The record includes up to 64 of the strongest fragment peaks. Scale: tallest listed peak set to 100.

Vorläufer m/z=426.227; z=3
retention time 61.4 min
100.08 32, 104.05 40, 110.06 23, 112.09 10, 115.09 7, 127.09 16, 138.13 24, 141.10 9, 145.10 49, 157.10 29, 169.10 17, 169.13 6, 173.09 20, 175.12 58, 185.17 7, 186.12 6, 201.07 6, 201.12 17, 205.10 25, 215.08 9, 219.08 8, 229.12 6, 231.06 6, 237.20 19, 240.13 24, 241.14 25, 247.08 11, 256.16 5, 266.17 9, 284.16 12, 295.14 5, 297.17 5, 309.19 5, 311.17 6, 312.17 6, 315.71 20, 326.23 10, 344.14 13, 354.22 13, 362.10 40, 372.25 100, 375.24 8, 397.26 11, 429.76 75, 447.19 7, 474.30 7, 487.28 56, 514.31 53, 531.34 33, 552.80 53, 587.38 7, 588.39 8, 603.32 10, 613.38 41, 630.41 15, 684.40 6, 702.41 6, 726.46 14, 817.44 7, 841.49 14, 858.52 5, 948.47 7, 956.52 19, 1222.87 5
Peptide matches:
1) ATMDDLVSLRR: 0.99
PTMs: none | Molecular formula: C52H93N17O18S | Theoretical neutral mass: 1275.6605 Da | Intensity explained: 65% | Bond coverage: 8 of 10 | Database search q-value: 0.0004 | Precursor neutral mass: 1275.659 Da | Order not fixed by the main ion series: S8-R10
Assigned peaks: 175.12 is y1; 531.34 is y4; 266.17 is y4^2; 630.41 is y5; 315.71 is y5^2; 372.25 is y6^2; 858.52 is y7; 429.76 is y7^2; 487.28 is y8^2; 552.80 is y9^2; 603.32 is y10^2; 173.09 is b2; 514.31 is y4-NH3; 613.38 is y5-NH3; 726.46 is y6-NH3; 841.49 is y7-NH3; 956.52 is y8-NH3; 145.10 is a2; 201.12 is SL internal; 219.08 is MD-CO internal; 229.12 is DL internal; 231.06 is DD internal; 247.08 is MD internal; 344.14 is DDL internal; 362.10 is MDD internal; 104.05 is imm. M; 112.09 is imm. R-NH3

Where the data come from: Origin (species): Haloferax volcanii. The sample: material: cytoplasmic extract, nickel affinity eluate; extract: His6-tag co-affinity isolation, tryptic digest. Enzyme used for proteolysis: trypsin. Measured on LTQ Orbitrap Velos (HCD).